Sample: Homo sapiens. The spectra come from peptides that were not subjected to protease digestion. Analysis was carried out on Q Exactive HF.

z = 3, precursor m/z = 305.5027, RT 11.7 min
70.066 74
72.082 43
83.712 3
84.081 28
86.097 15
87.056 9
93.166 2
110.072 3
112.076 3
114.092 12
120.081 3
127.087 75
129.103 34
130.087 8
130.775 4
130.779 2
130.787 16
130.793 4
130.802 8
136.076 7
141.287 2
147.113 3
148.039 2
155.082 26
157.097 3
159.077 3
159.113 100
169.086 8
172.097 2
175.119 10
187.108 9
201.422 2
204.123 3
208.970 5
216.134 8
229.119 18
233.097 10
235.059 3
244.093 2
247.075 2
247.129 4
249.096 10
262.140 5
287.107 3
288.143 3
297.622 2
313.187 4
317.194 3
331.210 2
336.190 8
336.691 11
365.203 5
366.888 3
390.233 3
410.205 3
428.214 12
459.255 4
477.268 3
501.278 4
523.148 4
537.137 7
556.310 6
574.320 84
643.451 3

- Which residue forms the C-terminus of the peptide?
  K = lysine.

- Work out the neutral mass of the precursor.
  The value is 913.486 Da, the product of (m/z − 1.00728) and 3.

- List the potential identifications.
  SVGPPSKDK 0.99

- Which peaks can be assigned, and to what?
  159.113	a2
574.320	y5
127.087	internal-GP-CO
70.066	imm(P)
72.082	imm(V)
129.103	y1-H2O
84.081	imm(K-NH3)
155.082	internal-GP
428.214	internal-PSKD
187.108	b2
336.190	y6^2
130.087	y1-NH3
216.134	a3
556.310	y5-H2O
262.140	y2
313.187	internal-PSK
459.255	y4-H2O
390.233	y3
147.113	y1
477.268	y4
157.097	internal-VG

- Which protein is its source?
  Nitric oxide synthase-interacting protein (NOSIP, Q9Y314), residues 147 to 155.